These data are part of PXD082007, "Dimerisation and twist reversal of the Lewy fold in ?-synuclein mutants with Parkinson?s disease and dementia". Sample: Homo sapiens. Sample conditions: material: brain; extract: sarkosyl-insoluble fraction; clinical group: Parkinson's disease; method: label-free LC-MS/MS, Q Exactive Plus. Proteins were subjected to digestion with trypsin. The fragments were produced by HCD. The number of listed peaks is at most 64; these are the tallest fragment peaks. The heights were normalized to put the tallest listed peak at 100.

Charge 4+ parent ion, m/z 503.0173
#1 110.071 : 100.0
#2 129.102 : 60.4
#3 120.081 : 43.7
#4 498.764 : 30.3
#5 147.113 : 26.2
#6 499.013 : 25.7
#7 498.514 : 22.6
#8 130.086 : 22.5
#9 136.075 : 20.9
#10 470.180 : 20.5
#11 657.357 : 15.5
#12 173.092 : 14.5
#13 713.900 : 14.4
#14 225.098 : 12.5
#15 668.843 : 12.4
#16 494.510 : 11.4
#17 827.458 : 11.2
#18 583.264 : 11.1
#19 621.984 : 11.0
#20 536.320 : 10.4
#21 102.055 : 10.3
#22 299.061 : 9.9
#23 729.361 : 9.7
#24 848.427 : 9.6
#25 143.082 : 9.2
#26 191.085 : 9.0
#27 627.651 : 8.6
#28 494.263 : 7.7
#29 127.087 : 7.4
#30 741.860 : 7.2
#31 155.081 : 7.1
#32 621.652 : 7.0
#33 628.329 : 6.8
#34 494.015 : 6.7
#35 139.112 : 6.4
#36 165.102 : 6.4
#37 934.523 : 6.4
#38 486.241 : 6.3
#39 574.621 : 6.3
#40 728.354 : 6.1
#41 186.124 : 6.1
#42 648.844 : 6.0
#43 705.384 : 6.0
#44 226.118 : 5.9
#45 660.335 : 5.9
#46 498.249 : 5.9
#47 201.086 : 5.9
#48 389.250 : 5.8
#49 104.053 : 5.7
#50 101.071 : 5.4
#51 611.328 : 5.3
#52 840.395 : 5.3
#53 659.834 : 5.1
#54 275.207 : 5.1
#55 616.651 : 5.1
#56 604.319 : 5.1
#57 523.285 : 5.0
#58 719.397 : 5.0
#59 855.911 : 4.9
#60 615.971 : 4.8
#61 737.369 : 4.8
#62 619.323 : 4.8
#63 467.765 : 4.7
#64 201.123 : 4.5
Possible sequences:
1. HSMNILNRIQEHFNKK, probability 99%
Modifications: none; Theoretical neutral mass: 2008.0425 Da; Mass error: -1.2 ppm; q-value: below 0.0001; Stretches of unproven order: H1-S2, N7-Q10
Labelled peaks: 147.11 [y1] | 275.21 [y2] | 389.25 [y3] | 536.32 [y4] | 657.36 [y10^2] | 713.90 [y11^2] | 827.46 [y13^2] | 225.10 [b2] | 470.18 [b4] | 583.26 [b5] | 604.32 [b10^2] | 668.84 [b11^2] | 737.37 [b12^2] | 621.65 [b15^3] | 129.10 [y1-18] | 130.09 [y1-17] | 648.84 [y10-17^2] | 705.38 [y11-17^2] | 659.83 [b11-18^2] | 660.34 [b11-17^2] | 498.51 [precursor-18^4] | 498.76 [precursor-17^4] | 101.07 [Q immonium] | 102.06 [E immonium] | 104.05 [M immonium] | 110.07 [H immonium] | 120.08 [F immonium] | 499.01 [precursor-17^4 M+1] | 621.98 [b15^3 M+1]